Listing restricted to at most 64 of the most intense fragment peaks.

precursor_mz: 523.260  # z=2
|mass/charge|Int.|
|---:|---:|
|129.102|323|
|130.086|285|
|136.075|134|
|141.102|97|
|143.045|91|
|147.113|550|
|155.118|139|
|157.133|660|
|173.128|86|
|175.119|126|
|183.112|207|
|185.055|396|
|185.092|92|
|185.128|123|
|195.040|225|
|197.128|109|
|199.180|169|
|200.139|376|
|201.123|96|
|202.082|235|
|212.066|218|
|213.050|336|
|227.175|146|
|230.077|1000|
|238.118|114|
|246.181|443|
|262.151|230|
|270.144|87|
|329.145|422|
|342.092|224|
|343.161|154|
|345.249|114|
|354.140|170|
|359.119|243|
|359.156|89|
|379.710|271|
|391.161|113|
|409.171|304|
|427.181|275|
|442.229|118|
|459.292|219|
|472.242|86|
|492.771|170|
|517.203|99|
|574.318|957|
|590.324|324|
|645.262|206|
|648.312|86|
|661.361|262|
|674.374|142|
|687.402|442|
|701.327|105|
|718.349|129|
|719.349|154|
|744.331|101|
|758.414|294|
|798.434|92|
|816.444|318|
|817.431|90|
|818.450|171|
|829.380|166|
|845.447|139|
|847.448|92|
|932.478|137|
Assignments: 147.113 (y_1), 246.181 (y_2), 345.249 (y_3), 459.292 (y_4), 574.318 (y_5), 687.402 (y_6), 816.444 (y_7), 230.077 (b_2), 359.119 (b_3), 129.102 (y_1-18), 130.086 (y_1-17), 798.434 (y_7-18), 212.066 (b_2-18), 213.050 (b_2-17), 342.092 (b_3-17), 202.082 (a_2), 329.145 (int DNV), 343.161 (int IDN), 442.229 (int IDNV)
Putative peptide: DNEIDNVVK
P(correct): 99%
Molecular formula: C43H72N12O18 | Matched intensity: 46% | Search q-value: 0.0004 | Protein match: Profilin (AXG93_2139s1040, A0A176WLP3) | Residues whose order the peaks leave open: D1-N2

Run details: This one is from Marchantia polymorpha. The digestion used trypsin. Acquired on Orbitrap Exploris 480 with HCD.